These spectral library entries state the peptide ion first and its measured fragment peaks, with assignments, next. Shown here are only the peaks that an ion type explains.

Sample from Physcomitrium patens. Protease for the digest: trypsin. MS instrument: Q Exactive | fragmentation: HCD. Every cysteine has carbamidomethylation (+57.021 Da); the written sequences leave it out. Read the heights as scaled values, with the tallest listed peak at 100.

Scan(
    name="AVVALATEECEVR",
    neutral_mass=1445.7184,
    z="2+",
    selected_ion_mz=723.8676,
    peakList=[(143.118, 42, "a2"), (171.112, 69, "b2"), (256.165, 14, "internal ALA"), (270.181, 57, "b3"), (284.198, 19, "internal VAL"), (341.218, 44, "b4"), (355.235, 26, "internal VALA"), (821.349, 19, "y6"), (922.394, 58, "y7"), (993.427, 100, "y8"), (1106.510, 46, "y9"), (1177.552, 22, "y10")]
)
Est. probability: 99%

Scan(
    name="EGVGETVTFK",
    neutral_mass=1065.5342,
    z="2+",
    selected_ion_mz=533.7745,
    peakList=[(102.055, 17, "a1"), (120.081, 6, "imm. F"), (129.102, 27, "y1-H2O"), (130.086, 12, "y1-NH3"), (147.113, 26, "y1"), (157.097, 9, "internal GV"), (159.076, 12, "a2"), (169.060, 30, "b2-H2O"), (173.128, 4, "internal TV-CO"), (187.071, 81, "b2"), (201.122, 5, "internal TV"), (221.129, 7, "internal TF-CO"), (249.122, 3, "internal TF"), (268.129, 33, "b3-H2O"), (270.108, 8, "internal GET-H2O"), (276.171, 4, "y2-H2O"), (284.159, 6, "internal TVT-H2O"), (286.139, 8, "b3"), (288.118, 7, "internal GET"), (294.181, 30, "y2"), (302.170, 4, "internal TVT"), (325.150, 16, "b4-H2O"), (382.202, 7, "y7-H2O 2+"), (395.229, 44, "y3"), (454.192, 4, "b5-H2O"), (494.296, 14, "y4"), (555.242, 3, "b6-H2O"), (595.345, 48, "y5"), (706.371, 5, "y6-H2O"), (724.386, 19, "y6"), (763.398, 14, "y7-H2O"), (781.409, 100, "y7"), (880.478, 7, "y8"), (937.497, 7, "y9")]
)
Est. probability: 99%

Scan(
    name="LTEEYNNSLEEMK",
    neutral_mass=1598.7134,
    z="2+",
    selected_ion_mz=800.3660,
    peakList=[(102.055, 40, "imm. E"), (136.075, 63, "imm. Y"), (147.114, 31, "y1"), (187.144, 79, "a2"), (197.128, 90, "b2-H2O"), (213.086, 29, "internal TE-H2O"), (215.139, 76, "b2"), (231.095, 29, "internal TE"), (259.094, 28, "internal EE"), (278.152, 43, "y2"), (326.170, 54, "b3-H2O"), (360.138, 40, "internal TEE"), (536.236, 30, "y4"), (736.353, 33, "y6"), (850.395, 39, "y7"), (964.437, 78, "y8"), (1127.506, 100, "y9"), (1256.535, 60, "y10")]
)
Est. probability: 99%